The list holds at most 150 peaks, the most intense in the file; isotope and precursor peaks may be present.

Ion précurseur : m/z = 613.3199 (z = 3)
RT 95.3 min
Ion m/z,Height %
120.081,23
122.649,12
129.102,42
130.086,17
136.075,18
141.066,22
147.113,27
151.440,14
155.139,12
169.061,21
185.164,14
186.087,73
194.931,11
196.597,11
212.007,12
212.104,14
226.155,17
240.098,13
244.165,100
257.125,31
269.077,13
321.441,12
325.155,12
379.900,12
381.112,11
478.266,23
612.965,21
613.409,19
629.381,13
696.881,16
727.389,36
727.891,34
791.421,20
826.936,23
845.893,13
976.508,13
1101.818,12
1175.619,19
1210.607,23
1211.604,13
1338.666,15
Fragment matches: 147.113 [y1], 244.165 [y2], 478.266 [y4], 727.389 [y12++], 791.421 [y13++], 826.936 [y14++], 186.087 [b2], 257.125 [b3], 129.102 [y1-H2O], 130.086 [y1-NH3], 226.155 [y2-H2O], 169.061 [b2-NH3], 240.098 [b3-NH3], 136.075 [Y immonium], 727.891 [y12++ 13C]
Leading candidate: ANAQTYVDRLLDYAPK
Certainty: 90%
PTMs: none; Share of listed intensity explained: 56%; Cleavages seen: 6 of 15; Observed mass: 1836.938 Da; Order taken from the database: A1-N2, T5-D12, Y13-A14

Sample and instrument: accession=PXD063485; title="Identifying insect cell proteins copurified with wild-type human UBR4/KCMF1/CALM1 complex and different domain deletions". The biological source of the sample is Trichoplusia ni. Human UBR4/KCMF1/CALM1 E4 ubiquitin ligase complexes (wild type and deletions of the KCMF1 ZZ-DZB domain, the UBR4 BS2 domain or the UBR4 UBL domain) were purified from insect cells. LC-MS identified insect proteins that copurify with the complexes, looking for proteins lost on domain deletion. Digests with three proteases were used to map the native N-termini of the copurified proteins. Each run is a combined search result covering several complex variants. Sample details: strain: High Five cells; material: purified recombinant human UBR4/KCMF1/CALM1 complex with copurified insect proteins; extract: HisTrap affinity and size-exclusion purification. Proteins were proteolysed with trypsin. MS instrument: Orbitrap Exploris 480 | fragmentation: HCD.